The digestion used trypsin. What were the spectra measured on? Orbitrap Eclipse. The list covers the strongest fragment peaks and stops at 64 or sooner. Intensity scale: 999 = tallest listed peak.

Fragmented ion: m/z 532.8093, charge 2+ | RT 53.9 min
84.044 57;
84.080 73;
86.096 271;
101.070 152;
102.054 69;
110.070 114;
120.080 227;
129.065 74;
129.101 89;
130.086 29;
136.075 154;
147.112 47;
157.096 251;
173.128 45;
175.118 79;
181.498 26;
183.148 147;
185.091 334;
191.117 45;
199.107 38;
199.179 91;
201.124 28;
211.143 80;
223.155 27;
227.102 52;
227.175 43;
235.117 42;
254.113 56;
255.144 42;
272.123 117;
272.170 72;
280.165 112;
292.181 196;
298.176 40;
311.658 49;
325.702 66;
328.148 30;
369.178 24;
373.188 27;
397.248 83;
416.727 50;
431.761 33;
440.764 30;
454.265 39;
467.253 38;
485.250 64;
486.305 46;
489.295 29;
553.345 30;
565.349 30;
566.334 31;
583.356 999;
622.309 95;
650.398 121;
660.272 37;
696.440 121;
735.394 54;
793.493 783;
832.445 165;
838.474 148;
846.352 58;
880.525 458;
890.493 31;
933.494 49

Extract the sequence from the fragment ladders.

The precursor is at m/z 532.8093, its charge is 2+, and its neutral mass is 1063.604 Da.

y ions in order from the C-terminus, measured from water plus a proton (19.018):
y1 175.118: +156.100 = R
y2 272.170: +97.052 = P
y4 486.305: +214.135 = possibly L/I + T (order not shown)
y5 583.356: +97.051 = P
y6 696.440: +113.084 = L/I
y7 793.493: +97.053 = P
y8 880.525: +87.032 = S
Remainder from the last y ion to MH+: 184.09 = possibly P + S (order not shown)

For the b series, read from the N-terminus and start from a proton (1.007):
b2 185.091: +184.084 = possibly P + S (order not shown)
b3 272.123: +87.032 = S
b4 369.178: +97.055 = P
b ion 890.493: +521.315 = an unresolved gap
Going from the last b ion to the whole peptide (MH+ minus water): 156.11 = R

So far the sequence reads [184.084]SPLP[214.135]PR, with masses in place of the unread parts. L is written for L/I.

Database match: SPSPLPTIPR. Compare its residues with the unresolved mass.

SP accounts for the 184.084 gap (calc. 184.085).
TI accounts for the 214.135 gap (calc. 214.132).
Its calculated mass is 1063.603 Da, and the precursor gives 1063.604.

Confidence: firm, 99%
Peak assignments: 175.118 -> y1 | 272.170 -> y2 | 486.305 -> y4 | 583.356 -> y5 | 292.181 -> y5 2+ | 696.440 -> y6 | 793.493 -> y7 | 397.248 -> y7 2+ | 880.525 -> y8 | 440.764 -> y8 2+ | 489.295 -> y9 2+ | 185.091 -> b2 | 272.123 -> b3 | 369.178 -> b4 | 890.493 -> b9 | 255.144 -> y2-NH3 | 565.349 -> y5-H2O | 566.334 -> y5-NH3 | 431.761 -> y8-H2O 2+ | 254.113 -> b3-H2O | 157.096 -> a2 | 183.148 -> int. PL-CO | 199.107 -> int. PT | 211.143 -> int. PL | 280.165 -> int. SPL-H2O | 298.176 -> int. SPL | 86.096 -> imm. L/I